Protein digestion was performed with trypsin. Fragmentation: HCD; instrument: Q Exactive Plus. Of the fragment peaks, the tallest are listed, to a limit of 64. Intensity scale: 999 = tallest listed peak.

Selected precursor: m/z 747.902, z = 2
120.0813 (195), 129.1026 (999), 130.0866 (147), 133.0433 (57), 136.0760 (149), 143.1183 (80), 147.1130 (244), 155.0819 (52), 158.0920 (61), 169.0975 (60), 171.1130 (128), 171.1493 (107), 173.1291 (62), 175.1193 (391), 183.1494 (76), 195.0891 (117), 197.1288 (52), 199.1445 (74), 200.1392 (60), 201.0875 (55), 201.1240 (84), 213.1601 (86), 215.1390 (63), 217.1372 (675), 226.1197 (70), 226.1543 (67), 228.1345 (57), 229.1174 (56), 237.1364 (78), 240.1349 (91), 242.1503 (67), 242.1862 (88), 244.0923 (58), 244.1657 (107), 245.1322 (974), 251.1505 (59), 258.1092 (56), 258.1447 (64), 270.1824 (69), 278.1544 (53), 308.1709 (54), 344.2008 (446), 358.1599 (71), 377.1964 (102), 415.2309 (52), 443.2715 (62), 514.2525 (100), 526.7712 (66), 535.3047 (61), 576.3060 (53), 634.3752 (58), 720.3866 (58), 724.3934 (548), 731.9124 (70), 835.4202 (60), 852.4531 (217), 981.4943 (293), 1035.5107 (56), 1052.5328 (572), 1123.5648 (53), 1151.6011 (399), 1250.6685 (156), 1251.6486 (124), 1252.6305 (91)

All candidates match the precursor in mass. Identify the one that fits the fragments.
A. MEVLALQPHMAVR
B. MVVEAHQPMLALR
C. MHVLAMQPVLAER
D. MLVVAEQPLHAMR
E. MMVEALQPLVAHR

D
Ion matches (b and y): 1 for A, 1 for B, 1 for C, 14 for D and 1 for E.

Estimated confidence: 0.99
Fragment matches:
b(2): 245.1322
a(2): 217.1372
y(9): 1052.5328
y(6): 724.3934
b(3): 344.2008
y(10): 1151.6011
y(1): 175.1193
y(8): 981.4943
y(7): 852.4531
y(11): 1250.6685
int(VA): 171.1130
int(VV-CO): 171.1493
y(3): 377.1964
y(4): 514.2525
int(LV): 213.1601
int(VA-CO): 143.1183
int(VV): 199.1445
int(QP): 226.1197
int(VVA): 270.1824
y(9)²⁺: 526.7712
b(4): 443.2715
y(1)-NH3: 158.0920
y(7)-NH3: 835.4202
int(LH): 251.1505
int(EQ): 258.1092
y(9)-NH3: 1035.5107
int(AE): 201.0875
y(10)²⁺: 576.3060